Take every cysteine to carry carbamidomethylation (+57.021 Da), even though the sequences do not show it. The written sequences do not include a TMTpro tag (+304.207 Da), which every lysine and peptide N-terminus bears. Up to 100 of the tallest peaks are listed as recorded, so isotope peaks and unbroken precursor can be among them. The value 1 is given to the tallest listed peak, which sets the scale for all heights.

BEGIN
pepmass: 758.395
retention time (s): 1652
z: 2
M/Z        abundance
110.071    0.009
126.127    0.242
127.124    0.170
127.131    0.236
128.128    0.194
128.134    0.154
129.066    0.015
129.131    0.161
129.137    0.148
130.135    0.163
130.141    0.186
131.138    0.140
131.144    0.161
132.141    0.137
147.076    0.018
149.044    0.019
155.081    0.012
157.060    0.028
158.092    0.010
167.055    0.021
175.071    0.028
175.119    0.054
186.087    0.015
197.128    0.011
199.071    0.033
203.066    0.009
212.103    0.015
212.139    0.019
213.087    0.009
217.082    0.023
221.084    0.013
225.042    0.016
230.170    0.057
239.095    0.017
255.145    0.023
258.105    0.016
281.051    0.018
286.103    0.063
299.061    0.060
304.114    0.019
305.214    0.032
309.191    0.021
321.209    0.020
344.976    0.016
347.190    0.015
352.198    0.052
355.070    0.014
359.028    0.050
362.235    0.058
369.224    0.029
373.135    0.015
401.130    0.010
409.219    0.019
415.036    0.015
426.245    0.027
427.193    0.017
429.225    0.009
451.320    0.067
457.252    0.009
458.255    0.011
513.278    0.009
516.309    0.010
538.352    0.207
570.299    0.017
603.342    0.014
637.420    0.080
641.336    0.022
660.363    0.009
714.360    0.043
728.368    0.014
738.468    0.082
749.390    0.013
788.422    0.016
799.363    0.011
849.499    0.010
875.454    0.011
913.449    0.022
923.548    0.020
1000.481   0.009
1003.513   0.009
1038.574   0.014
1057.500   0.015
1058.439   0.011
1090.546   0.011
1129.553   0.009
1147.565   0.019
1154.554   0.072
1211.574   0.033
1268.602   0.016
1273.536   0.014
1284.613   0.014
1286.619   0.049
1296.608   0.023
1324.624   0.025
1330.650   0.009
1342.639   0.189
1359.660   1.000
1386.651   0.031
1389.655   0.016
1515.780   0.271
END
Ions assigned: 175.119 = y1 | 369.224 = y3 | 426.245 = y4 | 513.278 = y5 | 570.299 = y6 | 641.336 = y7 | 728.368 = y8 | 913.449 = y10 | 1000.481 = y11 | 1057.500 = y12 | 1154.554 = y13 | 362.235 = b1 | 516.309 = b3 | 603.342 = b4 | 660.363 = b5 | 788.422 = b6 | 875.454 = b7 | 1003.513 = b9 | 1090.546 = b10 | 1147.565 = b11 | 158.092 = y1-NH3 | 255.145 = y2-NH3 | 352.198 = y3-NH3 | 409.219 = y4-NH3 | 1129.553 = b11-H2O | 749.390 = prec-H2O^2+ | 1515.780 = prec | 305.214 = intact tag | 126.127 = reporter | 127.124 = reporter | 127.131 = reporter | 128.128 = reporter | 128.134 = reporter | 129.131 = reporter | 129.137 = reporter | 130.135 = reporter | 130.141 = reporter | 131.138 = reporter | 131.144 = reporter | 132.141 = reporter
Proposed peptides:
- GPGSGQSAGSGPPR (prob. 99%)
Modified residues: only the fixed ones
Explained intensity: 52%
Bonds covered: 12 of 13
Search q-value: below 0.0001
Protein match: Menin (Men1, O88559)
Location: 503-516
Organism: Mus musculus
Precursor neutral mass: 1514.775 Da
Order not shown by the fragments: none

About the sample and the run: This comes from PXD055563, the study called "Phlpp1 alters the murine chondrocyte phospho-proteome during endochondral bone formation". The sample was prepared from Mus musculus. Experimental condition: material: chondrocytes; extract: total protein (unenriched); fraction: 06. For digestion, trypsin was used. Run on Orbitrap Fusion Lumos.